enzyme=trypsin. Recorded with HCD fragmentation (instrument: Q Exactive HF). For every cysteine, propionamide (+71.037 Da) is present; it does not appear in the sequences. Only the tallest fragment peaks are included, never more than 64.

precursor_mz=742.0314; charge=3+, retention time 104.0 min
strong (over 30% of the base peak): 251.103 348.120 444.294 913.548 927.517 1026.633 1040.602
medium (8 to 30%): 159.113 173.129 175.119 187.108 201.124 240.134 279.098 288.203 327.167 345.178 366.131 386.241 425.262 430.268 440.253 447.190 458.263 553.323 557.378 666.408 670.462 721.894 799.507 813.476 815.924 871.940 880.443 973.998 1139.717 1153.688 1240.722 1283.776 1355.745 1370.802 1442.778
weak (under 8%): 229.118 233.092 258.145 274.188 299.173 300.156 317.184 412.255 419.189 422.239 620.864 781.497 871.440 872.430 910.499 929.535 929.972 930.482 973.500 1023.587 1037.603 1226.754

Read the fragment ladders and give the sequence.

Taking the precursor at m/z 742.0314 with its charge of 3+, we get a neutral mass of 2223.072 Da.

The y ions, taken from the C-terminus, build up from water plus a proton (19.018):
y1 175.119: +156.101 = R
y2 288.203: +113.084 = L/I
y3 425.262: +137.059 = H
y4 553.323: +128.061 = Q
y5 666.408: +113.085 = L/I
y6 813.476: +147.068 = F
y7 927.517: +114.041 = N
y8 1040.602: +113.085 = L/I
y9 1153.688: +113.086 = L/I
y10 1240.722: +87.034 = S
y11 1355.745: +115.023 = D
y12 1442.778: +87.033 = S
Intact peptide (MH+) less the final y ion: 781.30 = an unresolved gap

The b series goes from the N-terminus, and its starting value is a proton (1.007):
b2 279.098: +278.091 = a gap that may be D + Y, or F + M, or M + M(+15.99) (this step gives no order)
b3 366.131: +87.033 = S

b 366.131 plus y 1442.778 differs from the neutral mass plus two protons by 416.18 = an unresolved gap

What the steps support is <gap 278.091>S<gap 416.18>SDSLLNFLQHLR; they leave the rest open. Any L could be I.

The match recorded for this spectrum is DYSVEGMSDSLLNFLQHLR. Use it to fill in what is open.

DY accounts for the 278.091 gap (calc. 278.090).
VEGM accounts for the 416.18 gap (calc. 416.173).
Its calculated mass is 2223.063 Da, and the precursor gives 2223.072.

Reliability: confident, 99%
Fragment assignments: 159.113 internal SV-CO | 173.129 internal SL-CO | 175.119 y(1) | 187.108 internal SV | 201.124 internal SL | 229.118 internal VE | 251.103 a(2) | 279.098 b(2) | 288.203 y(2) | 348.120 b(3)-H2O | 366.131 b(3) | 425.262 y(3) | 447.190 b(4)-H2O | 553.323 y(4) | 620.864 y(10)++ | 666.408 y(5) | 721.894 y(12)++ | 813.476 y(6) | 815.924 y(14)++ | 871.440 y(15)-H2O++ | 871.940 y(15)-NH3++ | 880.443 y(15)++ | 910.499 y(7)-NH3 | 927.517 y(7) | 929.972 y(16)++ | 973.500 y(17)++ | 973.998 y(17)++ M+1 | 1040.602 y(8) | 1153.688 y(9) | 1240.722 y(10) | 1355.745 y(11) | 1442.778 y(12)